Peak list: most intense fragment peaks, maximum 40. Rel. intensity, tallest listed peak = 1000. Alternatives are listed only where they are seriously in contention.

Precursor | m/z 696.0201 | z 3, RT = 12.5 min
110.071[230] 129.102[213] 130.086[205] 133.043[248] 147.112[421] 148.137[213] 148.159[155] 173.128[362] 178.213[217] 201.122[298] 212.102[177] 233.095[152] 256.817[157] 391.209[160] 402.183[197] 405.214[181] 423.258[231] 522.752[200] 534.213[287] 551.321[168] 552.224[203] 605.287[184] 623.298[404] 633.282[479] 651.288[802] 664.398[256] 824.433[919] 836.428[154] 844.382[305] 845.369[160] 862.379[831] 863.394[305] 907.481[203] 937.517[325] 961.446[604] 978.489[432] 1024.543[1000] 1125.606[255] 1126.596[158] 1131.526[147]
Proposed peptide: EMGPHVPNVTSLC(cam)LQYIK (confidence 0.99)
Cleavages seen: 11 of 17
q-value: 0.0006
Peaks accounted for:
- y8, 1024.543
- y6, 824.433
- b8, 862.379
- b6, 651.288
- b9, 961.446
- b6-H2O, 633.282
- y1, 147.112
- b12-NH3 2+, 623.298
- VT-CO internal, 173.128
- y7, 937.517
- b8-H2O, 844.382
- VT internal, 201.122
- b5-H2O, 534.213
- y5, 664.398
- y9, 1125.606
- immonium C(cam), 133.043
- y3, 423.258
- immonium H, 110.071
- y1-H2O, 129.102
- y1-NH3, 130.086
- b5, 552.224
- b10-H2O 2+, 522.752
- LQY internal, 405.214
- PN internal, 212.102
- y4, 551.321
- b8-NH3, 845.369
- GPHV internal, 391.209
- a2, 233.095
- b11-H2O, 1131.526

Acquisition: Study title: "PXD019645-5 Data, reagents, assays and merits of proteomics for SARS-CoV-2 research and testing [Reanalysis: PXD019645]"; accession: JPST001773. The proteins had been digested by trypsin. These spectra were measured on Orbitrap Fusion Lumos.